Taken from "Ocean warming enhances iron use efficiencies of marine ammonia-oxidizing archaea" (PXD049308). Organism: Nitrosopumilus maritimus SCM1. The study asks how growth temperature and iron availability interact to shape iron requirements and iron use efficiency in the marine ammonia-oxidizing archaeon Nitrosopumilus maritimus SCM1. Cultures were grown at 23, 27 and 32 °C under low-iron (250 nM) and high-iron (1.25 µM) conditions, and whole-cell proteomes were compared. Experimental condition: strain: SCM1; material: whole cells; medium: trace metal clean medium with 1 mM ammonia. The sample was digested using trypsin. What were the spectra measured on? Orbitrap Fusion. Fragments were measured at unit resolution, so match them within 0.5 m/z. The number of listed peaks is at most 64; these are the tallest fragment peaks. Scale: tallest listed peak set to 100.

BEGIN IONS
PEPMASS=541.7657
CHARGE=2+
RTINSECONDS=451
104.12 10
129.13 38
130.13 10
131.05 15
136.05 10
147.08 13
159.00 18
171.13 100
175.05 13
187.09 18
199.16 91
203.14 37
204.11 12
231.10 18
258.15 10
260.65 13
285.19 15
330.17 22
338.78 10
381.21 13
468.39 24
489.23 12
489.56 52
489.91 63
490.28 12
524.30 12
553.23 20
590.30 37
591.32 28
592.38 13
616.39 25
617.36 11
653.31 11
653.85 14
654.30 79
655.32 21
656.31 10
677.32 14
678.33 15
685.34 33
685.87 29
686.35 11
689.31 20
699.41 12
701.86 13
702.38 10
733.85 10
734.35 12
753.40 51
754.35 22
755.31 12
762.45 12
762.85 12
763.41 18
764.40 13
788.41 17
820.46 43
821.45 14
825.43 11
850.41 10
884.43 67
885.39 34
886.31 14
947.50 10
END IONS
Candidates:
1) VVMVTGDM(+15.99)SK: confident
PTMs: oxidation on M8; Chemical formula: C44H79N11O16S2; Calculated mass: 1081.5148 Da; Error: +1.9 ppm; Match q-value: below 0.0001; Protein's organism: Nitrosopumilus maritimus; Stretches of unproven order: G6-D7, M8-S9
Fragment annotation:
104.12,imm M
129.13,y1-H2O
147.08,y1
171.13,a2
199.16,b2
330.17,b3
381.21,y3
553.23,y5
654.30,y6
655.32,y6 M+1
702.38,b7
753.40,y7
754.35,y7 M+1
884.43,y8
885.39,y8 M+1